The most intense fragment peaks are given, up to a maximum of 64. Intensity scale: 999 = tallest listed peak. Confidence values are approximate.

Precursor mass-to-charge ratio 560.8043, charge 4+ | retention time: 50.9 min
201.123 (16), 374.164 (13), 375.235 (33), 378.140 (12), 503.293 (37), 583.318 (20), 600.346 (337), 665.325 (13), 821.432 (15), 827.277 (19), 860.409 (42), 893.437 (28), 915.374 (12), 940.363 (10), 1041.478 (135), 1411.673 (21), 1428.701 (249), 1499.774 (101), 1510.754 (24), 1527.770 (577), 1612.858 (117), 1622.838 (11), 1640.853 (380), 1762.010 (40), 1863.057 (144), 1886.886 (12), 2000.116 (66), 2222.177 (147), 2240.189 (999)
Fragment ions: y3 at 375.235, y4 at 503.293, y5 at 600.346, y14 at 1762.010, y15 at 1863.057, y16 at 2000.116, b3 at 378.140, b11 at 1428.701, b12 at 1527.770, b13 at 1640.853, y5-NH3 at 583.318, b11-NH3 at 1411.673, b12-NH3 at 1510.754, b13-H2O at 1622.838, a12 at 1499.774, a13 at 1612.858, parent at 2240.189, SI internal at 201.123
Best candidate: [Gln->pyro-Glu]-QEHTYRVVRFEVIPQSIR (90%)
Modifications: cyclisation to pyroglutamate on the N-terminus
Calculated monoisotopic mass: 2239.1862 Da
Precursor error: +0.9 ppm
Matched intensity: 88%
Cleavages seen: 8 of 17
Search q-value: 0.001
Species: Homo sapiens
Measured neutral mass: 2239.188 Da
Residues the ladder does not order: Q1-E2, Y5-E11, S16-R18

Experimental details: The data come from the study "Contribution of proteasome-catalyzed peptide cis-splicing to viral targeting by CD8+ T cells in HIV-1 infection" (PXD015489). This one is from Homo sapiens. Sample conditions: strain: C8166; material: T cell line cells; treatment: uninfected; extract: HLA class I-bound peptides (W6/32 immunoprecipitation). Note that the peptides were measured with no protease digestion. The peptides were measured on Orbitrap Fusion Lumos.